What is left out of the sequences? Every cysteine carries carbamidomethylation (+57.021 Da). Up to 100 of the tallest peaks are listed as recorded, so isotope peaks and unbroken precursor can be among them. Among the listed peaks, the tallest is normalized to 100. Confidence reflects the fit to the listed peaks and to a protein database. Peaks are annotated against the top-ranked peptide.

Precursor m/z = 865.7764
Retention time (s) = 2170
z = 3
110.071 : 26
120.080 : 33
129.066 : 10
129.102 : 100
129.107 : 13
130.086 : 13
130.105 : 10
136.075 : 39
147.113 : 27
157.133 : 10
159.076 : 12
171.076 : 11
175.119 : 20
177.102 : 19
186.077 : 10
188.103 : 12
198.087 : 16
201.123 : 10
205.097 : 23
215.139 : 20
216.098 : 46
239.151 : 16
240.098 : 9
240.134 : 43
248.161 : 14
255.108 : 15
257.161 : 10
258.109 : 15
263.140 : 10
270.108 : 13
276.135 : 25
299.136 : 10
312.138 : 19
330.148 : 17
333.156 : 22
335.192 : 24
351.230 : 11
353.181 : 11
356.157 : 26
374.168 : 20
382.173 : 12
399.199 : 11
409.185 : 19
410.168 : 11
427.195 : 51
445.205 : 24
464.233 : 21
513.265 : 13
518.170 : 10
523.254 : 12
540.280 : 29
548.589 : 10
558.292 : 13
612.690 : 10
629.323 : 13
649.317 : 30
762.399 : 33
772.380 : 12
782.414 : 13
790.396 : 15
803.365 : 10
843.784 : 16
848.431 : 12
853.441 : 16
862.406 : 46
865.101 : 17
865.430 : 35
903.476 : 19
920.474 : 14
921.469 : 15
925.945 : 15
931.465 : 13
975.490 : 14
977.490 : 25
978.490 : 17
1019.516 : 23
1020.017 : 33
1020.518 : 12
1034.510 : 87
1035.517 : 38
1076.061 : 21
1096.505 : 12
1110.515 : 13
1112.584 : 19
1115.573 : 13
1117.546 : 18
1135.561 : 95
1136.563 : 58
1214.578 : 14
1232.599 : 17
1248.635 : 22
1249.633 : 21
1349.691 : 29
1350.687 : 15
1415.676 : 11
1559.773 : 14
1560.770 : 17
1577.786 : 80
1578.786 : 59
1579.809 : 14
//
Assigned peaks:
* 120.08 = F immonium
* 129.10 = y1-18
* 130.09 = y1-17
* 130.11 = y1-18 13C
* 147.11 = y1
* 159.08 = b2
* 177.10 = int(GF-28)
* 188.10 = int(TN-28)
* 198.09 = int(TN-18)
* 205.10 = int(GF)
* 215.14 = int(TI)
* 216.10 = int(TN)
* 248.16 = y2
* 255.11 = b3-18
* 257.16 = int(QK)
* 276.14 = int(FQ)
* 312.14 = int(PMT-18)
* 330.15 = int(PMT)
* 333.16 = int(GFQ)
* 335.19 = y3
* 356.16 = b4-18
* 374.17 = b4
* 427.20 = b5-18
* 445.21 = b5
* 464.23 = y4
* 540.28 = b6-18
* 558.29 = b6
* 649.32 = y6
* 762.40 = y7
* 853.44 = y17^2
* 920.47 = y9
* 921.47 = y9 13C
* 977.49 = y10
* 978.49 = y10 13C
* 1019.52 = y20^2
* 1020.02 = y20^2 13C
* 1020.52 = y20^2 13C2
* 1034.51 = y11
* 1035.52 = y11 13C
* 1076.06 = y21^2
* 1117.55 = y12-18
* 1135.56 = y12
* 1136.56 = y12 13C
* 1248.64 = y13
* 1249.63 = y13 13C
* 1349.69 = y14
* 1350.69 = y14 13C
* 1559.77 = y16-18
* 1560.77 = y16-17
* 1577.79 = y16
* 1578.79 = y16 13C
Peptide call: GTNTAIGFQKPMTITGGGTLNAESTK - secure
Modified residues: none; Monoisotopic mass: 2594.3010 Da; Mass error: +2.4 ppm; Matched intensity: 66%; Observed mass: 2594.307 Da

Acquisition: Sample source (organism): Prevotella intermedia ATCC 25611 = DSM 20706. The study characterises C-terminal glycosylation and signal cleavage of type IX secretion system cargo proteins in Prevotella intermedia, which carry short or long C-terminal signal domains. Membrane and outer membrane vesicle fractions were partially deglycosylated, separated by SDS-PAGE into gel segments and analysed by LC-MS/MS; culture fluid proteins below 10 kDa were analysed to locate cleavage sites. Sample details: strain: ATCC 25611; medium: brain-heart infusion and tryptic soy broth with hemin, vitamin K and cysteine; time: 24 h growth. Proteins were digested with trypsin. Instrument for these spectra: Orbitrap Fusion Lumos.